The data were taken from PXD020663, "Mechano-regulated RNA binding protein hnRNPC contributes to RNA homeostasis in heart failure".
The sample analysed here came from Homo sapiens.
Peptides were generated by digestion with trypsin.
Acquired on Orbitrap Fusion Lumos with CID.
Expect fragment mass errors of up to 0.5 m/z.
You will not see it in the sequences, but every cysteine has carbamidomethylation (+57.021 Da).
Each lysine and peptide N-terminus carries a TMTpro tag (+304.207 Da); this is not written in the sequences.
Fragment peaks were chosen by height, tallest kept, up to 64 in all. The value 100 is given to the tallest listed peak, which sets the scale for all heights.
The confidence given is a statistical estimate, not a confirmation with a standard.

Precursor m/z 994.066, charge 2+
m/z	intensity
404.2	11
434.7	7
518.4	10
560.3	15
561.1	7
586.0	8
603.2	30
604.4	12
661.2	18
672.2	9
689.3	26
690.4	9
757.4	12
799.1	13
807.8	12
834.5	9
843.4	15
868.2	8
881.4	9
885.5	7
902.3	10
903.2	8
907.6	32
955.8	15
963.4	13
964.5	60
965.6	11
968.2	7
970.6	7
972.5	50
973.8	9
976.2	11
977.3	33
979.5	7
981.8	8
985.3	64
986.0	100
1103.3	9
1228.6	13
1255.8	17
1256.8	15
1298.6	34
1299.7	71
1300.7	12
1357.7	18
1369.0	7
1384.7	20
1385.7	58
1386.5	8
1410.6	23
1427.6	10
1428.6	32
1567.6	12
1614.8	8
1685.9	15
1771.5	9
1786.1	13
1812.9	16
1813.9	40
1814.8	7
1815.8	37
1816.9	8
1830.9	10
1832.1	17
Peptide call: VREPVISAVEQTAQR
Estimated confidence: confident
Elemental formula: C79[13C]7H148N24[15N]2O27
Intensity explained: 36%
Species: Homo sapiens
Order not fixed by the main ion series: P4-V5, I6-S7, A8-V9, Q11-Q14
Interpreted peaks: [(404.2, "b1"), (560.3, "b2"), (561.1, "b2 isotope"), (603.2, "y5"), (661.2, "a3"), (672.2, "b3-NH3"), (689.3, "b3"), (690.4, "b3 isotope"), (885.5, "b5"), (902.3, "y8"), (970.6, "a6"), (985.3, "parent-H2O++"), (986.0, "parent-NH3++"), (1255.8, "b9"), (1256.8, "b9 isotope"), (1298.6, "y12"), (1384.7, "b10"), (1410.6, "y13-NH3"), (1427.6, "y13"), (1812.9, "b14")]